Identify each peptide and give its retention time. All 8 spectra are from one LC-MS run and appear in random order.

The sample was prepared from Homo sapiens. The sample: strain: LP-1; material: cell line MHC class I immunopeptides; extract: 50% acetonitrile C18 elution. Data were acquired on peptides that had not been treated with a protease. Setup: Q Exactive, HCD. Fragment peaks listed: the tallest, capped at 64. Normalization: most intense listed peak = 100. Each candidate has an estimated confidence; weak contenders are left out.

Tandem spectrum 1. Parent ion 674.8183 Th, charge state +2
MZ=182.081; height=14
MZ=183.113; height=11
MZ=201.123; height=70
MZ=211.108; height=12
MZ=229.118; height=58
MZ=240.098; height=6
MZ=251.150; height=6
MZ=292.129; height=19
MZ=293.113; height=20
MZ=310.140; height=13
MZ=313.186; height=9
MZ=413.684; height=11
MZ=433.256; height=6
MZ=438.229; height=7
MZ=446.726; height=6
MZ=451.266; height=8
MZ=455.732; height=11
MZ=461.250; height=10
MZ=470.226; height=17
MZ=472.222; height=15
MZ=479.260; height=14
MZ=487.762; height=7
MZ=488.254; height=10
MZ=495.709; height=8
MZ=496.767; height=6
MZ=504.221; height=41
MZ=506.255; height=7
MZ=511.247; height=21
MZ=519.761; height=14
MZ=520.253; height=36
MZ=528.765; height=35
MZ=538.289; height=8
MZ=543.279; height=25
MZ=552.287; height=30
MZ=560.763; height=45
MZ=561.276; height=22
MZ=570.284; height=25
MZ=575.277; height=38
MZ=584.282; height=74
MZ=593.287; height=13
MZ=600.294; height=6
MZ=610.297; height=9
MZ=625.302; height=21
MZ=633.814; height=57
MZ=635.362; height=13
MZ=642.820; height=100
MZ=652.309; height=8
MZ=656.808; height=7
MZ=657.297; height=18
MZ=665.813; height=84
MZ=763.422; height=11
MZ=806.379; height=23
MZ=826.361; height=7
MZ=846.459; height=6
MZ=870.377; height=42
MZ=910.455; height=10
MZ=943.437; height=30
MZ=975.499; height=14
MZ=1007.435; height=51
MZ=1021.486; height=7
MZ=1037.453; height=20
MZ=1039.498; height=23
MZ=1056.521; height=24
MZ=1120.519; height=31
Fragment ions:
y1 182.081
y2 310.140
y6 870.377
y7 1007.435
y7++ 504.221
y8 1120.519
y8++ 560.763
y9++ 610.297
b2 229.118
b4 479.260
b5 635.362
b6 763.422
b7 910.455
b7++ 455.732
b8 1039.498
b8++ 520.253
b9++ 584.282
y2-H2O 292.129
y2-NH3 293.113
y6-CH4SO 806.379
y7-CH4SO 943.437
y7-CH4SO++ 472.222
y7-NH3++ 495.709
y8-CH4SO 1056.521
y8-CH4SO++ 528.765
b2-H2O 211.108
b4-H2O 461.250
b7-CH4SO 846.459
b7-H2O++ 446.726
b8-CH4SO 975.499
b8-H2O 1021.486
b8-H2O++ 511.247
b9-H2O++ 575.277
a2 201.123
a4 451.266
precursor-CH4SO++ 642.820
precursor-H2O++ 665.813
int LH 251.150
Candidate sequences:
  EVLHRQM[+15.9949]EQY	99%
Recorded at 13.2 min

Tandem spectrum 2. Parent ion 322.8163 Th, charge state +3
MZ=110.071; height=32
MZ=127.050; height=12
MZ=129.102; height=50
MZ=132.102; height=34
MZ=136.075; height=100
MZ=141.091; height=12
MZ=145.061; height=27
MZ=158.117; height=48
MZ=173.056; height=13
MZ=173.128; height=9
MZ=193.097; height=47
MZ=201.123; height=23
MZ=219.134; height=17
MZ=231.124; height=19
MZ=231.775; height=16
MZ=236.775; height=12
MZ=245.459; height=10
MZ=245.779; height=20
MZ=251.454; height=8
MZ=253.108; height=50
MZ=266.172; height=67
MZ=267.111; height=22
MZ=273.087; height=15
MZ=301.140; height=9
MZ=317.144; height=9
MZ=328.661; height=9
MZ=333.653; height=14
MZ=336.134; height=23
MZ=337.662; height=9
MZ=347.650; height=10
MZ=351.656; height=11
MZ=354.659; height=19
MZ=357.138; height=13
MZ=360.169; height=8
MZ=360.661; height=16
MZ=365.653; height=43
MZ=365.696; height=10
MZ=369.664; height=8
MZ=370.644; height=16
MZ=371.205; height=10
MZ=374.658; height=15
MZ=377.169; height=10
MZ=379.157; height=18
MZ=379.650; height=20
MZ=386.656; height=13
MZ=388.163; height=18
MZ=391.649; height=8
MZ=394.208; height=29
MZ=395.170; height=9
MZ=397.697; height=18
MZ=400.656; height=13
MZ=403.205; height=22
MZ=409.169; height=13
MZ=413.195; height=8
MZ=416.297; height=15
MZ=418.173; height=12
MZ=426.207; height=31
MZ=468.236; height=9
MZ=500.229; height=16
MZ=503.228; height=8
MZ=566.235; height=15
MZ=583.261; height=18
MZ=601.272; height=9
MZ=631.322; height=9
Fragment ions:
y1 132.102
y2 219.134
y4 503.228
y5 631.322
y6++ 397.697
y7++ 426.207
b2 173.056
b5 601.272
b5++ 301.140
b6++ 374.658
b7++ 418.173
y2-H2O 201.123
y6-CH4SO++ 365.696
y7-CH4SO++ 394.208
b5-H2O 583.261
b6-H2O++ 365.653
b7-H2O++ 409.169
a2 145.061
precursor-NH3+++ 317.144
int KHM[+15.9949] 413.195
int KHM[+15.9949]S 500.229
immonium H 110.071
immonium Y 136.075
Candidate sequences:
  DGYKHM[+15.9949]SL	99%
Recorded at 9.5 min

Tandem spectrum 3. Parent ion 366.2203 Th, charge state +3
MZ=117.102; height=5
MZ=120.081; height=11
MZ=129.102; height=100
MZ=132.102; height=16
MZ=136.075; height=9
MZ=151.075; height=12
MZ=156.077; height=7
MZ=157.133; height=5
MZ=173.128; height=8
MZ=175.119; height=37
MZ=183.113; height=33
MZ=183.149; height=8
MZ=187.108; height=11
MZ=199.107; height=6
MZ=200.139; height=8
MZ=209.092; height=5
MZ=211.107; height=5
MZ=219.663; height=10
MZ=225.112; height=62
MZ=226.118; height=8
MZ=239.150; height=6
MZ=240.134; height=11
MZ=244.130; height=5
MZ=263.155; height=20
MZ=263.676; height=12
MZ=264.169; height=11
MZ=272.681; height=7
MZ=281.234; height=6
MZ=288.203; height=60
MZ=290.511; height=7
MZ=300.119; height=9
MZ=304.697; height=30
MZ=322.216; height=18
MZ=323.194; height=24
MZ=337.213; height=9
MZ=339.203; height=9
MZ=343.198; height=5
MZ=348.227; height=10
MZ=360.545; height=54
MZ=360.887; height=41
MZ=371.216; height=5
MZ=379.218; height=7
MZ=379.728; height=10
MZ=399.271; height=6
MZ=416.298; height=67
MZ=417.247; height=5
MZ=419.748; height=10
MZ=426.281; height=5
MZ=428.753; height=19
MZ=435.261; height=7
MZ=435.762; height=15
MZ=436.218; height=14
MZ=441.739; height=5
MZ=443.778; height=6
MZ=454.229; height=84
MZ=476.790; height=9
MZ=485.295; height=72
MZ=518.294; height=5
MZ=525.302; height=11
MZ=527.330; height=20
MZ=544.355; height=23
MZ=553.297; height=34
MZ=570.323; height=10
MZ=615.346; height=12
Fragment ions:
y1 175.119
y2 288.203
y3 416.298
y4 544.355
y4++ 272.681
y5++ 322.216
y6++ 379.728
y7++ 443.778
b2 211.107
b3 339.203
b4 454.229
b5 553.297
y3-NH3 399.271
y3-NH3++ 200.139
y4-NH3 527.330
y4-NH3++ 264.169
y6-NH3++ 371.216
y7-NH3++ 435.261
b4-H2O 436.218
a2 183.113
a5 525.302
precursor-NH3+++ 360.545
int KD 244.130
int VKD 343.198
Candidate sequences:
  [-17.0265]-QVKDVQKLR	99%
Recorded at 20.0 min

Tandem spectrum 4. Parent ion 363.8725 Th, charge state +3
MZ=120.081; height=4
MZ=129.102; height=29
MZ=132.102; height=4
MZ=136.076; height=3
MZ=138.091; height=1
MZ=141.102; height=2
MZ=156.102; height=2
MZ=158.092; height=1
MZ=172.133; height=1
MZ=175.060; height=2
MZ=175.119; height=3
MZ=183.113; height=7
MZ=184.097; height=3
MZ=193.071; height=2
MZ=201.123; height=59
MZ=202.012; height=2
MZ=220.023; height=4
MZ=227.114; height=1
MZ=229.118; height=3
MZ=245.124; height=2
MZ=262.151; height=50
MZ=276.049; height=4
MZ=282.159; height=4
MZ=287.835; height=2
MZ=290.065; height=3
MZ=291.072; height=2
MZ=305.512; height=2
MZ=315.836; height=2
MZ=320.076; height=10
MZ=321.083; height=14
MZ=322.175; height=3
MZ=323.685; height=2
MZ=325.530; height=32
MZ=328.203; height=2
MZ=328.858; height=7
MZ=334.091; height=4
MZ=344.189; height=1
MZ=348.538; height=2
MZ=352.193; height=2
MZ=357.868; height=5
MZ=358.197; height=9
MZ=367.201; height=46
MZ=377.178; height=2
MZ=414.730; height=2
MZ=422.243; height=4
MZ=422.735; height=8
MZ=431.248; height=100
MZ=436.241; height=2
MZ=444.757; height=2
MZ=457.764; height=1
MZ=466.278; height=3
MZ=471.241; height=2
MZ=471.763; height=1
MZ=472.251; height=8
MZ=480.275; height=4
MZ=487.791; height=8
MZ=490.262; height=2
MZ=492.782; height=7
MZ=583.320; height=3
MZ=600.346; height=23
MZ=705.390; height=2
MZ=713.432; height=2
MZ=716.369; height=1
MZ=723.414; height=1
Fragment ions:
y1 175.119
y2 262.151
y3 377.178
y4 490.262
y5++ 323.685
y6++ 367.201
y7++ 431.248
y7+++ 287.835
y8++ 487.791
y8+++ 325.530
b2 229.118
b5 600.346
b6 713.432
b7++ 414.730
y1-NH3 158.092
y2-NH3 245.124
y4-H2O 472.251
y6-NH3 716.369
y7-H2O++ 422.243
y7-NH3++ 422.735
b5-NH3 583.320
a2 201.123
precursor-H2O+++ 357.868
precursor-NH3+++ 358.197
Candidate sequences:
  DLKSRLDSR	99%
Recorded at 13.9 min

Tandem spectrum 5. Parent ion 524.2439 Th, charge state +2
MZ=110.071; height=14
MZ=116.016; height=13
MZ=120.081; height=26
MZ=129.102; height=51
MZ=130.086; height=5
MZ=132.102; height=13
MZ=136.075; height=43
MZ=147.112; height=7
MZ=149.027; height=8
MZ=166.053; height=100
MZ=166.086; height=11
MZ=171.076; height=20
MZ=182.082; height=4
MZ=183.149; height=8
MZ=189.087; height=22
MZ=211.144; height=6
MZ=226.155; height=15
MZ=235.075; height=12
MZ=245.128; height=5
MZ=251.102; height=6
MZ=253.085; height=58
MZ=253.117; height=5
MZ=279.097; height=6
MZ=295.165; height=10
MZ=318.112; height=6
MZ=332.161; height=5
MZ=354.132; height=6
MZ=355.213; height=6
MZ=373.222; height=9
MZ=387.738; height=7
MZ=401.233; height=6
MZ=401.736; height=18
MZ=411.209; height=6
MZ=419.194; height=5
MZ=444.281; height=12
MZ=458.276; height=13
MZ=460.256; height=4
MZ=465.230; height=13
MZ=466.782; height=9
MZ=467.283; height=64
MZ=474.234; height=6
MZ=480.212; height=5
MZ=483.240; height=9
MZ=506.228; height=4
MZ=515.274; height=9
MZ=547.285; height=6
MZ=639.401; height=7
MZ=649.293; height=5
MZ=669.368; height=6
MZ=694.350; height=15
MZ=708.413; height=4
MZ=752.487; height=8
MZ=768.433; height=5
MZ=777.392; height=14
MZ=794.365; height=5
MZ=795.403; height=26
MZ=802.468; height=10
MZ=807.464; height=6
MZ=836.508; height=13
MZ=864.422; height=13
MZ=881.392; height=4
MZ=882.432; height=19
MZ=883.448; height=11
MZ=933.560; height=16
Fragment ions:
y1 166.053
y2 253.085
y3 354.132
b2 226.155
b3 373.222
b4 460.256
b5 547.285
b6 694.350
b7 795.403
b8 882.432
y2-CH4SO 189.087
y2-H2O 235.075
b3-H2O 355.213
b7-H2O 777.392
b8-H2O 864.422
int PFS 332.161
int PFSS 419.194
immonium F 120.081
Candidate sequences:
  KPFSSFTSM[+15.9949]	99%
Recorded at 32.8 min

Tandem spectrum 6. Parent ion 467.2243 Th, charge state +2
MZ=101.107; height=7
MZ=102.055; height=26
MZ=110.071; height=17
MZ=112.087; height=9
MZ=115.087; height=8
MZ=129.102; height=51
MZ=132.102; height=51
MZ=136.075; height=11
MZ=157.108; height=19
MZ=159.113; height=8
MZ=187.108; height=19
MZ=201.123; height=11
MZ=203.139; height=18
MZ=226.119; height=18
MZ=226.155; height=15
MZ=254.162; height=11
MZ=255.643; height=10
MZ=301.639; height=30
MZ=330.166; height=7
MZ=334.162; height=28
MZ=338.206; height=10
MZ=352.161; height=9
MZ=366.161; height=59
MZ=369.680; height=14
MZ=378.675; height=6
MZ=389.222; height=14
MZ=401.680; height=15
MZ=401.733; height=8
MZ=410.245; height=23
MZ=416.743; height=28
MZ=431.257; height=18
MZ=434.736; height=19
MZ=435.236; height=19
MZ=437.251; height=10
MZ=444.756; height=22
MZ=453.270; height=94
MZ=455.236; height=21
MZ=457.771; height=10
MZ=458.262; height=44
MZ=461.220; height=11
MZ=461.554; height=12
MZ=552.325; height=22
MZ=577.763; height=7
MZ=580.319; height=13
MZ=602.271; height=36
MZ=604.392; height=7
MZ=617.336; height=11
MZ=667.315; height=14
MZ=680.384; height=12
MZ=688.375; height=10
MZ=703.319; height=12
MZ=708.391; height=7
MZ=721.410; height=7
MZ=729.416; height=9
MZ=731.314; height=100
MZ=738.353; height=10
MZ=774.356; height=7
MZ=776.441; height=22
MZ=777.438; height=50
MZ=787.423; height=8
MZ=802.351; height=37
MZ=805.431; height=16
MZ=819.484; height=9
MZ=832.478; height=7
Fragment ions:
y1 132.102
y2 203.139
b2 254.162
b5 455.236
b6 602.271
b6++ 301.639
b7 731.314
b7++ 366.161
b8 802.351
b8++ 401.680
b7-CH4SO 667.315
b8-CH4SO 738.353
a7 703.319
a8 774.356
immonium E 102.055
immonium R-NH3 112.087
Candidate sequences:
  RPSGGM[+15.9949]EAL	98%
Recorded at 9.9 min

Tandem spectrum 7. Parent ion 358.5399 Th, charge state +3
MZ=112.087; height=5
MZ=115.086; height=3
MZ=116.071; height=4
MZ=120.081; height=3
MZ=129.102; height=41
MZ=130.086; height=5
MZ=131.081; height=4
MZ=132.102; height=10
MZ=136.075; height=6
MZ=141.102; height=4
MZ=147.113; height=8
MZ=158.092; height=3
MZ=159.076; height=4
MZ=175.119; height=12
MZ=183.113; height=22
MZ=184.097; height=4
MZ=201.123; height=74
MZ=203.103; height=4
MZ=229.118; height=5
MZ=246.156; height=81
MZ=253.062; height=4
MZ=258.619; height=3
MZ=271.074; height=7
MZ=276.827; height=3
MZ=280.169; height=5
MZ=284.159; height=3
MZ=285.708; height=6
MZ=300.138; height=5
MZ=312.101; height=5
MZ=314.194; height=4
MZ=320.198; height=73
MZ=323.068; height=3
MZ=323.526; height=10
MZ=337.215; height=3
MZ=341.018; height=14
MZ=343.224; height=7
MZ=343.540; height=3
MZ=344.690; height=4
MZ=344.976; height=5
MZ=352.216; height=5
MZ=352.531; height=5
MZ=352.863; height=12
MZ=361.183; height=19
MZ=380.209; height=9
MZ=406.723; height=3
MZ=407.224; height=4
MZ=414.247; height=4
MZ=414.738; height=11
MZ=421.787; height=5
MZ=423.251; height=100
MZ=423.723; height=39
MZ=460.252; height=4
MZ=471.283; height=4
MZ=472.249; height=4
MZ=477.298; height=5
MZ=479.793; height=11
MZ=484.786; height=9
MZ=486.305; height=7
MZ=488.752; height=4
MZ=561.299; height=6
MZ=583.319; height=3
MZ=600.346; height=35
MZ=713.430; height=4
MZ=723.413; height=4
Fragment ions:
y1 175.119
y2 246.156
y3 361.183
y4 460.252
y5 561.299
y7++ 423.251
y8++ 479.793
y8+++ 320.198
b2 229.118
b6 713.430
y1-NH3 158.092
y7-H2O++ 414.247
y8-NH3++ 471.283
a2 201.123
precursor-NH3+++ 352.863
int RTVD 472.249
immonium R-NH3 112.087
Candidate sequences:
  DLKRTVDAR	99%
Recorded at 7.7 min

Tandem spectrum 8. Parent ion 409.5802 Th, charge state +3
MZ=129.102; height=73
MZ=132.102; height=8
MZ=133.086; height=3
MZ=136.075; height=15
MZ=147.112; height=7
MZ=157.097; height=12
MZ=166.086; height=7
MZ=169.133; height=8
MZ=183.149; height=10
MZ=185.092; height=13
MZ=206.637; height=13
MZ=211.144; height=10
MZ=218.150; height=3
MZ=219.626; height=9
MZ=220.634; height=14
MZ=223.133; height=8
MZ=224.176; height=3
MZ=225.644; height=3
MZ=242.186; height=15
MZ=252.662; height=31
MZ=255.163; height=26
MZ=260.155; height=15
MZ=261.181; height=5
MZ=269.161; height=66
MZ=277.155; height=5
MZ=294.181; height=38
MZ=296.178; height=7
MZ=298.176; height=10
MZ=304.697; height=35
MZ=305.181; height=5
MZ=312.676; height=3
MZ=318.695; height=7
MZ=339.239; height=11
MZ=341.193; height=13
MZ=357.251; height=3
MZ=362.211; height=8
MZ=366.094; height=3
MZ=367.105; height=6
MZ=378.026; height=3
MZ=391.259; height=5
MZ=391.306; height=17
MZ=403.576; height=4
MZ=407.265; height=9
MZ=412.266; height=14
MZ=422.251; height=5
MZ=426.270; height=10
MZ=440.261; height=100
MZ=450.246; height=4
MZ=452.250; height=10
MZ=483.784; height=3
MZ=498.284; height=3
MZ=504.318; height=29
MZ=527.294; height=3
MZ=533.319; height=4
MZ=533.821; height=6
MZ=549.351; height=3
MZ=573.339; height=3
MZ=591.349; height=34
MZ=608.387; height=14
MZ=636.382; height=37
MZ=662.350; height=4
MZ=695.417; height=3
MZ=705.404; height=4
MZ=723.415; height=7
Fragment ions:
y5 591.349
b2 185.092
b3 341.193
b4 440.261
b4++ 220.634
b5++ 269.161
b6 636.382
b6++ 318.695
b4-H2O 422.251
b5-H2O++ 260.155
a2 157.097
a4 412.266
a6 608.387
precursor-H2O+++ 403.576
int PRVPV 549.351
Candidate sequences:
  SPRVPVIFVVN	95%
Recorded at 55.5 min